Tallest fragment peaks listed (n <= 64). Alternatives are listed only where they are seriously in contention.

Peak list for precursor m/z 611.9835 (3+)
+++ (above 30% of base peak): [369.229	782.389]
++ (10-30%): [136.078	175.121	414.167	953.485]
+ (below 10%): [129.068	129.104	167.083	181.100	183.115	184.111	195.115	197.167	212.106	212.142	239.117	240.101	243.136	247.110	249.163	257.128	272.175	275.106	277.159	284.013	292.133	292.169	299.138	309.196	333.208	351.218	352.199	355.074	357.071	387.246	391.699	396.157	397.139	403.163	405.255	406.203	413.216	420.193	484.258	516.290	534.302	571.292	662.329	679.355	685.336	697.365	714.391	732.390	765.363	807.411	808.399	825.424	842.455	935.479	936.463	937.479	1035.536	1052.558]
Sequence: KYLKYEQVPNSDPPR - highly likely
Mods: none
Molecular formula: C83H128N22O25
Calculated monoisotopic mass: 1832.9421 Da
Error: -7.3 ppm
Share of listed intensity explained: 65%
Source protein: Melanoma-associated antigen B1 (MAGEB1, P43366)
Residues: 253-267
What each peak is:
- 136.078: imm. Y
- 175.121: y1
- 184.111: int. PN-CO
- 195.115: int. PP
- 212.106: int. PN
- 249.163: int. YL-CO
- 272.175: y2
- 277.159: int. YL
- 292.169: b2
- 299.138: int. PNS
- 351.218: y3-H2O
- 352.199: y3-NH3
- 369.229: y3
- 387.246: b3-H2O
- 391.699: y7++
- 405.255: b3
- 414.167: int. PNSD
- 484.258: y4
- 534.302: int. LKYE
- 571.292: y5
- 685.336: y6
- 765.363: y7-NH3
- 782.389: y7

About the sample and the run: This sample is of Homo sapiens origin. Dissociation method: HCD.